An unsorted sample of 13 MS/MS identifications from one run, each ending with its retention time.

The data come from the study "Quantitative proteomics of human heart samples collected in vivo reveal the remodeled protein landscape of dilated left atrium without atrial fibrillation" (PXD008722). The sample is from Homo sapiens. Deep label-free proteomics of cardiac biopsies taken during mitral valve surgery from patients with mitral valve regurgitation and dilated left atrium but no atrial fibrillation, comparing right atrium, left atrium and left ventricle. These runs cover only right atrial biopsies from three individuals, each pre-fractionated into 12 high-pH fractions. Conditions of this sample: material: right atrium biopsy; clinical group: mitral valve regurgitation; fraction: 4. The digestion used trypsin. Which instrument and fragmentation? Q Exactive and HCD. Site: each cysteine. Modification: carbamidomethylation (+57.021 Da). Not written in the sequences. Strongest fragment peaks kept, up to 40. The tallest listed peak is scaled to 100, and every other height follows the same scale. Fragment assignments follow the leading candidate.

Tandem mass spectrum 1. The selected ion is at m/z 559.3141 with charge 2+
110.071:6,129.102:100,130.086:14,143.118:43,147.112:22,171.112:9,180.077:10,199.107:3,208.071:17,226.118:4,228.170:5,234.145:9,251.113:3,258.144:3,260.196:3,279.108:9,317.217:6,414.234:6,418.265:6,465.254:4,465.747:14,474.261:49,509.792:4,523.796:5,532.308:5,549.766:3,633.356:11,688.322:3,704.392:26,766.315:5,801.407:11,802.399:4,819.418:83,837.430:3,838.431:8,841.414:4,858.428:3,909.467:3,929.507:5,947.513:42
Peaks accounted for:
y1-H2O: 129.102
y1-NH3: 130.086
a2: 143.118
y1: 147.112
b2: 171.112
internal VK: 228.170
y5-NH3²⁺: 258.144
y2: 260.196
y3: 317.217
b4: 414.234
y4: 418.265
y9-H2O²⁺: 465.254
y9-NH3²⁺: 465.747
y9²⁺: 474.261
y10²⁺: 523.796
y5: 532.308
y6: 633.356
y7: 704.392
b8: 801.407
y8-NH3: 802.399
y8: 819.418
b9: 858.428
y9-H2O: 929.507
y9: 947.513
Leading candidate: AVKDATNTGIK (almost certain)
tR = 9.0 min

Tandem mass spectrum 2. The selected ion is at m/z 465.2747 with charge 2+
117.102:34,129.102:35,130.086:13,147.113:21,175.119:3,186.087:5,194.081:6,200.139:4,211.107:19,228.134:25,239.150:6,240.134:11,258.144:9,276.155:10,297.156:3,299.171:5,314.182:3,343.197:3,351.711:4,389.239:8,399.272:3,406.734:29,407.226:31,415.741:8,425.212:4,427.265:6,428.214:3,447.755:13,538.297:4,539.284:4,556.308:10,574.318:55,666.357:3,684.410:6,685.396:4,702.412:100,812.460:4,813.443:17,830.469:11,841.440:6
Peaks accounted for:
y1-H2O: 129.102
y1-NH3: 130.086
y1: 147.113
internal GQ: 186.087
a2: 200.139
b2-NH3: 211.107
b2: 228.134
y2-H2O: 258.144
y2: 276.155
internal GQL: 299.171
internal QKG: 314.182
y6-NH3²⁺: 343.197
y6²⁺: 351.711
y3: 389.239
y7-H2O²⁺: 406.734
y7-NH3²⁺: 407.226
y7²⁺: 415.741
internal KGQL: 427.265
internal GQLE: 428.214
y5-H2O: 556.308
y5: 574.318
y6: 702.412
y7-H2O: 812.460
y7-NH3: 813.443
y7: 830.469
Leading candidate: VQKGQLEK (almost certain)
tR = 4.6 min

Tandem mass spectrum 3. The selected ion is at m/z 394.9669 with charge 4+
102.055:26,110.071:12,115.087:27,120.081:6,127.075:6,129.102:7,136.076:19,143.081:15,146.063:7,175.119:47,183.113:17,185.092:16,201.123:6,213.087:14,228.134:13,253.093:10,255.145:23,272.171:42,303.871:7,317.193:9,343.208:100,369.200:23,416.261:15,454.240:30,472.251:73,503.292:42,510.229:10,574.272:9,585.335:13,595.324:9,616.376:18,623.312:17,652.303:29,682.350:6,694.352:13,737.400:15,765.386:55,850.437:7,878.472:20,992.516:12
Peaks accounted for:
immonium E: 102.055
immonium H: 110.071
a2: 115.087
b2: 143.081
y1: 175.119
internal LS-H2O: 183.113
internal LS: 201.123
internal LN: 228.134
internal HD: 253.093
y2-NH3: 255.145
y2: 272.171
y3: 343.208
y4-H2O: 454.240
y4: 472.251
y5: 585.335
b7: 652.303
y6-NH3: 682.350
b8: 765.386
b9: 878.472
b10: 992.516
Leading candidate: AALSHDGILNLEAPR (almost certain)
tR = 41.3 min

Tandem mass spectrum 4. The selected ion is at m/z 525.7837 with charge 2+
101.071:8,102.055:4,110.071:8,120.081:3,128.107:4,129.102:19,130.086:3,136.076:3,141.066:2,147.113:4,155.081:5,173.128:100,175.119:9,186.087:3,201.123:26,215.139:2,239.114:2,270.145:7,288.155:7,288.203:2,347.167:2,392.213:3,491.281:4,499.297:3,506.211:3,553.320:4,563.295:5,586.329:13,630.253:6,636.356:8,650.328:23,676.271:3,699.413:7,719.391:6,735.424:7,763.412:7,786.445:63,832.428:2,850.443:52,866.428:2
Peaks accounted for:
immonium Q: 101.071
a2: 173.128
y1: 175.119
b2: 201.123
b3-H2O: 270.145
b3: 288.155
y2: 288.203
y4-CH4SO: 499.297
y4: 563.295
y5-CH4SO: 586.329
y5: 650.328
y6-CH4SO: 699.413
y6: 763.412
y7-CH4SO: 786.445
y7-H2O: 832.428
y7: 850.443
Leading candidate: TVSLSQM(ox)LR (almost certain)
tR = 26.7 min

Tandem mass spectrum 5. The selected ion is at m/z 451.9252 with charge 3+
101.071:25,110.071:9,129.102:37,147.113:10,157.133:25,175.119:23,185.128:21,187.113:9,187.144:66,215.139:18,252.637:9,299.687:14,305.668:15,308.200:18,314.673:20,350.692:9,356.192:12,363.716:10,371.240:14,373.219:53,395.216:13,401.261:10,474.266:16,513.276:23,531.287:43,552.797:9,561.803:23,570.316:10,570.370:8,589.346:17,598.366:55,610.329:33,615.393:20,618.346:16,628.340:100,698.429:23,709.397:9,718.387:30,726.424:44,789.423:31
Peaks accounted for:
immonium Q: 101.071
y1: 175.119
y3²⁺: 187.113
a2: 187.144
b2: 215.139
b5²⁺: 299.687
y6-H2O²⁺: 305.668
y6²⁺: 314.673
y3-NH3: 356.192
b6²⁺: 363.716
b3: 371.240
y3: 373.219
y4: 474.266
y5-H2O: 513.276
y5: 531.287
y10-NH3²⁺: 561.803
y10²⁺: 570.316
a5: 570.370
b5: 598.366
y6-H2O: 610.329
y11-NH3²⁺: 618.346
y6: 628.340
a6: 698.429
b6-NH3: 709.397
b6: 726.424
Leading candidate: TLRLNQPGTPTR (almost certain)
tR = 19.9 min

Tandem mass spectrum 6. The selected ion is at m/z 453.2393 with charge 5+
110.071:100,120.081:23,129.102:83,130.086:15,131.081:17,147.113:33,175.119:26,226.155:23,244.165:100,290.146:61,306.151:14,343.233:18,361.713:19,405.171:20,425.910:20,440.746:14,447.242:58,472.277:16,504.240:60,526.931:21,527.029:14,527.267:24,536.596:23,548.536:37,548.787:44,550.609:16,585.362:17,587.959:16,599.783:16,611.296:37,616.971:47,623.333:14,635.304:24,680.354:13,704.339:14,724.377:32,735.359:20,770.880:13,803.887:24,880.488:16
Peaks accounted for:
immonium H: 110.071
y1-H2O: 129.102
y1-NH3: 130.086
a2: 131.081
y1: 147.113
y2-H2O: 226.155
y2: 244.165
y3: 343.233
y6²⁺: 361.713
y8²⁺: 440.746
y4: 472.277
y5: 585.362
y11²⁺: 623.333
b11²⁺: 635.304
y12²⁺: 680.354
b13²⁺: 735.359
b14²⁺: 770.880
y8: 880.488
Leading candidate: ASDRLTMKNDHISAHLEVPK (almost certain)
tR = 27.4 min

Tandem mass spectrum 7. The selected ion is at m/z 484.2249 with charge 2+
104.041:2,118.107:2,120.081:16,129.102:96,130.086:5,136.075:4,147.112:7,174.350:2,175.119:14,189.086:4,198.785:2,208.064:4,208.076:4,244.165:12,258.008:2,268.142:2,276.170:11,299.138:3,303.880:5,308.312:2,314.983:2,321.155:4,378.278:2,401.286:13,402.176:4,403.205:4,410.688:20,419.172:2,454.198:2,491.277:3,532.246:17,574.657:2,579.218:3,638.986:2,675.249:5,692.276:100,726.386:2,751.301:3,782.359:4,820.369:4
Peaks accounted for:
immonium F: 120.081
y1: 175.119
b2: 276.170
y6-NH3²⁺: 402.176
y3: 403.205
y6²⁺: 410.688
b3-NH3: 419.172
y4: 532.246
y5-NH3: 675.249
y5: 692.276
y6: 820.369
Leading candidate: FKCENNR (almost certain)
tR = 1.6 min

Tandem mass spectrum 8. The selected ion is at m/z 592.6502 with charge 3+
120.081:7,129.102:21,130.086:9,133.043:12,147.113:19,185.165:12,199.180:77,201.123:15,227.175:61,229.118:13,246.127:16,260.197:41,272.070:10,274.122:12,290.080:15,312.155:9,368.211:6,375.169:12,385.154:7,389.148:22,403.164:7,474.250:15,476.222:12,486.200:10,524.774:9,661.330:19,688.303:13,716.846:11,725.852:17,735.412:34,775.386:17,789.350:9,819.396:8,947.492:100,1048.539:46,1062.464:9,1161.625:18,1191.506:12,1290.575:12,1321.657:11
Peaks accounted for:
immonium F: 120.081
y1-H2O: 129.102
y1-NH3: 130.086
immonium C(cam): 133.043
y1: 147.113
a2: 199.180
internal VE-CO: 201.123
b2: 227.175
internal VE: 229.118
internal CL-CO: 246.127
y2: 260.197
internal EC-H2O: 272.070
internal CL: 274.122
internal EC: 290.080
y6²⁺: 368.211
internal CLT: 375.169
internal ECL-H2O: 385.154
internal VEC: 389.148
internal ECL: 403.164
y8²⁺: 474.250
internal DFRG: 476.222
y9²⁺: 524.774
y11²⁺: 661.330
internal PDFRGD: 688.303
y12-H2O²⁺: 716.846
y12²⁺: 725.852
y6: 735.412
y13²⁺: 775.386
y8: 947.492
y9: 1048.539
y10: 1161.625
y11: 1321.657
Leading candidate: ILVECLTPDFRGDLK (almost certain)
tR = 52.0 min

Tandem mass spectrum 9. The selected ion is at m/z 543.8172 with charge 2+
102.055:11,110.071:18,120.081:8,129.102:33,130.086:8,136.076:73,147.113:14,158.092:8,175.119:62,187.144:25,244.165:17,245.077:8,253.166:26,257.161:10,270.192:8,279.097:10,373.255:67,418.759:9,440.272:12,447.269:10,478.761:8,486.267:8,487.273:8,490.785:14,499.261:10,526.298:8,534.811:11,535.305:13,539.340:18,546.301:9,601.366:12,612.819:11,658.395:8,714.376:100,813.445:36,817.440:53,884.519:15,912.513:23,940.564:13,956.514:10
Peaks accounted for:
immonium E: 102.055
y1-NH3: 158.092
y1: 175.119
b2-NH3: 253.166
y2-NH3: 257.161
b2: 270.192
y3: 373.255
y8-NH3²⁺: 478.761
b4: 486.267
y8²⁺: 487.273
precursor-H2O²⁺: 534.811
precursor-NH3²⁺: 535.305
y5: 601.366
b6: 714.376
b7: 813.445
y7: 817.440
a8: 884.519
b8: 912.513
y8-NH3: 956.514
Leading candidate: LRSELDVVR (almost certain)
tR = 23.7 min

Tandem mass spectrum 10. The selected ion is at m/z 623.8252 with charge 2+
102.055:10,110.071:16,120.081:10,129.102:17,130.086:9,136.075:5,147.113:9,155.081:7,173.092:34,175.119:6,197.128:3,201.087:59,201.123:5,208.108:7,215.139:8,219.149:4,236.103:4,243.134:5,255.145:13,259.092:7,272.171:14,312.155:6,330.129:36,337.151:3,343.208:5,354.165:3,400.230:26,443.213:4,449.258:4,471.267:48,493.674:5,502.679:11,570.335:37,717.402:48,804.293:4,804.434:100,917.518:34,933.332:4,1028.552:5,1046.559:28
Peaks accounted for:
immonium E: 102.055
immonium F: 120.081
a2: 173.092
y1: 175.119
b2: 201.087
internal LS: 201.123
internal EL-CO: 215.139
internal EL: 243.134
y2-NH3: 255.145
internal EE: 259.092
y2: 272.171
b3: 330.129
y3: 343.208
y4: 400.230
b4: 443.213
y5: 471.267
y6: 570.335
y7: 717.402
y8: 804.434
y9: 917.518
y10-H2O: 1028.552
y10: 1046.559
Leading candidate: AEELSFVAGAPR (almost certain)
tR = 39.8 min

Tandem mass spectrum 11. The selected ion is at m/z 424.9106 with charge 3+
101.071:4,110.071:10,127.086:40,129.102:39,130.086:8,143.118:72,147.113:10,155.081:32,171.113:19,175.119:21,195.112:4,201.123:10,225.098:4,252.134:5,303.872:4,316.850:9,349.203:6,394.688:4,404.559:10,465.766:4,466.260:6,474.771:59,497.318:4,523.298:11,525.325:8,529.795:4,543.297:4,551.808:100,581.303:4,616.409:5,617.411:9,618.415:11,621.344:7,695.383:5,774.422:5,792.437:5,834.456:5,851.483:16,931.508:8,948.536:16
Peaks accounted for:
immonium Q: 101.071
internal GP-CO: 127.086
a2: 143.118
internal GP: 155.081
b2: 171.113
y1: 175.119
internal PP: 195.112
internal GPP: 252.134
y9³⁺: 349.203
y8-H2O²⁺: 465.766
y8-NH3²⁺: 466.260
y8²⁺: 474.771
y9²⁺: 523.298
y4: 525.325
y10-NH3²⁺: 543.297
y10²⁺: 551.808
y7-NH3: 834.456
y7: 851.483
y8-NH3: 931.508
y8: 948.536
Leading candidate: AVGPPPQTPPRR (almost certain)
tR = 14.2 min

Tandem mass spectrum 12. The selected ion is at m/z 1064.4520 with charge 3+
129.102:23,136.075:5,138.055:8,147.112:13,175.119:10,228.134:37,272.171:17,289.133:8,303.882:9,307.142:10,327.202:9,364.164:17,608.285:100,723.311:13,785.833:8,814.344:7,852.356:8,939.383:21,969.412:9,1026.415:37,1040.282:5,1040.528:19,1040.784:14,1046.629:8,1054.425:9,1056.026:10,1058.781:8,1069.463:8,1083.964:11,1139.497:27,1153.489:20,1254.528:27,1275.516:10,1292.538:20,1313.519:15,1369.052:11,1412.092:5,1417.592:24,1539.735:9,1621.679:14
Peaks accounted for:
y1-H2O: 129.102
immonium Y: 136.075
y1: 147.112
b2: 228.134
y2-H2O: 289.133
y2: 307.142
b3: 327.202
y3: 364.164
y5: 608.285
y6: 723.311
b13²⁺: 785.833
b14²⁺: 814.344
y7: 852.356
b16²⁺: 969.412
y9: 1026.415
b9: 1054.425
precursor-NH3³⁺: 1058.781
y18²⁺: 1069.463
y10: 1139.497
b10: 1153.489
y11: 1254.528
y21²⁺: 1275.516
b22²⁺: 1292.538
b11: 1313.519
y12: 1417.592
y14: 1621.679
Leading candidate: LNVEGEHCDVCKEGFYDLSSEDPFGCK (almost certain)
tR = 50.4 min

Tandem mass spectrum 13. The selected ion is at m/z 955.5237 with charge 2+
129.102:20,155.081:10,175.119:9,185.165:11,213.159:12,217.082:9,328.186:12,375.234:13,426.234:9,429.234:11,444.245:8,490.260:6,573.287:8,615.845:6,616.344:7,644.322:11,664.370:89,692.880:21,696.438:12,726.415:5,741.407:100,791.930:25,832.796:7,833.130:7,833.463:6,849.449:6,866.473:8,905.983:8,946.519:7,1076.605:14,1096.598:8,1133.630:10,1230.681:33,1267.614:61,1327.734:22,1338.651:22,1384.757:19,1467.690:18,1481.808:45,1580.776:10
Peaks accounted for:
internal PG: 155.081
y1: 175.119
a2: 185.165
b2: 213.159
internal DT: 217.082
b3: 328.186
y3: 375.234
b4: 429.234
internal KDVT: 444.245
y4: 490.260
y11²⁺: 615.845
y11²⁺ isotope: 616.344
y12²⁺: 664.370
y13²⁺: 692.880
y14²⁺: 741.407
y15²⁺: 791.930
y16²⁺: 849.449
y7: 866.473
y17²⁺: 905.983
precursor-H2O²⁺: 946.519
y9: 1076.605
y10: 1133.630
y11: 1230.681
y12: 1327.734
y13: 1384.757
y14: 1481.808
Leading candidate: VLDTPGPPGPITFKDVTR (almost certain)
tR = 46.9 min